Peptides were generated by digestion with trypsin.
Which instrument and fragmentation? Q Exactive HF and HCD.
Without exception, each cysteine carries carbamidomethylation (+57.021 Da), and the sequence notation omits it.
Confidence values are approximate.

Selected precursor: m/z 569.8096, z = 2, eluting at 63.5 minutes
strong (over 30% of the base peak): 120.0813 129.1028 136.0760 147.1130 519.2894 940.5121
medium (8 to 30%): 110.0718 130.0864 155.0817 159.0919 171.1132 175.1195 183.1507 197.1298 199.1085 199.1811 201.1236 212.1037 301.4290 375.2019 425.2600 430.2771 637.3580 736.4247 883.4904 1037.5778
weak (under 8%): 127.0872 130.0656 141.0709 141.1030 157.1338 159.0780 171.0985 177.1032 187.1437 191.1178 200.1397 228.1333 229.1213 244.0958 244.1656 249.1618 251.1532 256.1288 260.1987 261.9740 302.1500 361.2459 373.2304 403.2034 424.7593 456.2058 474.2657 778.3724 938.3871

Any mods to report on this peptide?
No, nothing to report.

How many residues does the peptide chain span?
10 residues in total.

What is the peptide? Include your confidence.
1) TPGFVFETIK (prob. 99%)

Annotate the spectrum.
immonium F = 120.0813; int(PG-CO) = 127.0872; y1-H2O = 129.1028; y1-NH3 = 130.0864; y1 = 147.1130; int(PG) = 155.0817; a2 = 171.1132; b2 = 199.1085; a3 = 228.1333; b3 = 256.1288; y2 = 260.1987; int(PGF) = 302.1500; y3 = 361.2459; a4 = 375.2019; b4 = 403.2034; y9^2 = 519.2894; y5 = 637.3580; y6 = 736.4247; b7 = 778.3724; y7 = 883.4904; y8 = 940.5121; y9 = 1037.5778